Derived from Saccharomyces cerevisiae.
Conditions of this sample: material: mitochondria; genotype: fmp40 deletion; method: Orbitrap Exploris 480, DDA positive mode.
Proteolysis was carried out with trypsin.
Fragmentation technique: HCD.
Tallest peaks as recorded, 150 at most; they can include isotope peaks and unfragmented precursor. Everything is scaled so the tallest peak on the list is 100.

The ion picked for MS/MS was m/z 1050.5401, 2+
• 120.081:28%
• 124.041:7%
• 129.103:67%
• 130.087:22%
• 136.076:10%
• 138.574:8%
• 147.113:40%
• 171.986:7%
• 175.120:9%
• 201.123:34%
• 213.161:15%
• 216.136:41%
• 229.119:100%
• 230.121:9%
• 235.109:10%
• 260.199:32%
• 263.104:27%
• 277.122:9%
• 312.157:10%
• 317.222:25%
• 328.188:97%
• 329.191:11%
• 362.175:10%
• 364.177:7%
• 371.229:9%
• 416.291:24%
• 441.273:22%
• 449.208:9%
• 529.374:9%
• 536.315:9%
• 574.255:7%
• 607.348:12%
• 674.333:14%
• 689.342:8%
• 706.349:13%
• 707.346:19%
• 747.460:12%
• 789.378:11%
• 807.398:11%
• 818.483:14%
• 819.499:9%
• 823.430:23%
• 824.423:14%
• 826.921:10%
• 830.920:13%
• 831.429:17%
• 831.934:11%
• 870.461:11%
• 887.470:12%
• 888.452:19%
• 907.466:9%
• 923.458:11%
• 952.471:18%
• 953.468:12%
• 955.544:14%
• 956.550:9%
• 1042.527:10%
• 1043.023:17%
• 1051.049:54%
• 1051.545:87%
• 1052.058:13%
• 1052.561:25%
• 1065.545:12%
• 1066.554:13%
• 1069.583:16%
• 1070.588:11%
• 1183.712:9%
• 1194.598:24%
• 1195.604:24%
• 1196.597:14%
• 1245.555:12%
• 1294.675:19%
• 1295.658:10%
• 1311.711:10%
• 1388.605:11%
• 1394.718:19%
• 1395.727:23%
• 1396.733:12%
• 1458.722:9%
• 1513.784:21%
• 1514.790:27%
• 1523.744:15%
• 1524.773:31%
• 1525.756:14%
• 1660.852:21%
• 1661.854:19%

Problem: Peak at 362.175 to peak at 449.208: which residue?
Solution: The two peaks differ by 87.033; this matches serine (S), residue mass 87.032.

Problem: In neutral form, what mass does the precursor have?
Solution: 2099.066 Da, from (m/z − 1.00728) × 2.

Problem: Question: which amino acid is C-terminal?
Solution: It is lysine (K).

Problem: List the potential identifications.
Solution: FDVSKETVELESEAFELK (confidence 0.90)

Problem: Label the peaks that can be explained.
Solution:
120.081: immonium F
129.103: y1-H2O
130.087: y1-NH3
147.113: y1
235.109: a2
260.199: y2
263.104: b2
362.175: b3
371.229: y3-H2O
449.208: b4
536.315: y4
607.348: y5
674.333: b12-NH3++
689.342: y12-NH3++
706.349: b6
789.378: b7-H2O
807.398: b7
823.430: y7
888.452: b8-H2O
952.471: y8
953.468: y8 isotope
1065.545: y9
1066.554: y9 isotope
1194.598: y10
1195.604: y10 isotope
1196.597: y10 2nd isotope
1394.718: y12
1395.727: y12 isotope
1396.733: y12 2nd isotope
1523.744: y13

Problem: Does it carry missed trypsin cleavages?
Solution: n = 1; after K5.

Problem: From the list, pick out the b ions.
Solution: b2, b3, b4, b6 and b7.